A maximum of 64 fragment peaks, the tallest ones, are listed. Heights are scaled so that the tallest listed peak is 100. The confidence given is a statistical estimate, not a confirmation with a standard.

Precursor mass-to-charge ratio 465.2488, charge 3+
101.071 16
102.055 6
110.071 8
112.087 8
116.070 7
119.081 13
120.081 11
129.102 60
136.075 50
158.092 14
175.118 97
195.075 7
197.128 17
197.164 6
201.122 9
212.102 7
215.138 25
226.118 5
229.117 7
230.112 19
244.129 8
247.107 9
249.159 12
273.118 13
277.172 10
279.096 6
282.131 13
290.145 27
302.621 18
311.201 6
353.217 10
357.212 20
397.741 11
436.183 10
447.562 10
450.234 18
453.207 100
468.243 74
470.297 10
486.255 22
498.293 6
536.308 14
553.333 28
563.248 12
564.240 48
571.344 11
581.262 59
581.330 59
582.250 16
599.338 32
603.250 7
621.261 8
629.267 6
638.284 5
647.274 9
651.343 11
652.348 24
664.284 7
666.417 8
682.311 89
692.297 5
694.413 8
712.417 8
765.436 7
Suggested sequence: ELKDILTQYDR
Reliability: confident
Chemical formula: C61H100N16O21
Calculated mass: 1392.7249 Da
Error: -0.2 ppm
Intensity explained: 70%
Protein match: Small ribosomal subunit protein uS9 (RpS16, P62251)
Neutral mass: 1392.725 Da
Residues the ladder does not order: E1-D4
Peak annotations:
- y3, 453.207
- y1, 175.118
- y5, 682.311
- b4-H2O, 468.243
- y4, 581.262
- b5-H2O, 581.330
- Imm-Y, 136.075
- y4-NH3, 564.240
- b5, 599.338
- y2, 290.145
- a2, 215.138
- b4, 486.255
- int. LKD, 357.212
- int. TQ, 230.112
- Imm-Q, 101.071
- y1-NH3, 158.092
- y2-NH3, 273.118
- y4-H2O^2+, 282.131
- y4-H2O, 563.248
- a5, 571.344
- b3-H2O, 353.217
- y3-NH3, 436.183
- int. LKDI, 470.297
- int. DI-CO, 201.122
- b6, 712.417
- b6-H2O, 694.413
- Imm-R-NH3, 112.087
- int. KD, 244.129
- int. DI, 229.117
- int. TQ-H2O, 212.102
- int. YD, 279.096
- a1, 102.055

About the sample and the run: The study covers Aedes aegypti and Dengue virus. For digestion, trypsin was used.